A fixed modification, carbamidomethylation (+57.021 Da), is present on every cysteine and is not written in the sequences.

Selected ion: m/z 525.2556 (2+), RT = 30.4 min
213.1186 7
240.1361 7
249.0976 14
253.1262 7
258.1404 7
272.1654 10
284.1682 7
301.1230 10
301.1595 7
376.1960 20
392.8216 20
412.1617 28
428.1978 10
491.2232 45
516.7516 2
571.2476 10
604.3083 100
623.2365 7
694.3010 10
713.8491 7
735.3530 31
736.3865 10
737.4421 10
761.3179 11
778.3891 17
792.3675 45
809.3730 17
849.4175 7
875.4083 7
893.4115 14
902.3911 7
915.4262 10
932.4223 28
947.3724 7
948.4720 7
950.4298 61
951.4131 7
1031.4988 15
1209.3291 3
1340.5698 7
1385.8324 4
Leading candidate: VGTGMLDSNR - 99%
Modified residues: none | Calculated mass: 1048.4971 Da | Error: -0.5 ppm | Explained intensity: 57% | Bond coverage: 8 of 9 | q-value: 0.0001 | Precursor neutral mass: 1048.497 Da | Residues the ladder does not order: S8-N9
Fragment assignments: 604.3083 -> y5+; 950.4298 -> y9+; 491.2232 -> y4+; 792.3675 -> y7+; 735.3530 -> y6+; 932.4223 -> y9-H2O+; 376.1960 -> y3+; 893.4115 -> y8+; 428.1978 -> b5-H2O+; 240.1361 -> b3-H2O+; 258.1404 -> b3+; 875.4083 -> b9+; 516.7516 -> parent-NH3++

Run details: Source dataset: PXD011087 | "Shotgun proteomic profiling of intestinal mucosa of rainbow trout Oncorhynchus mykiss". The sample originates from Oncorhynchus mykiss. Proteolysis was carried out with trypsin. What were the spectra measured on? TripleTOF 5600.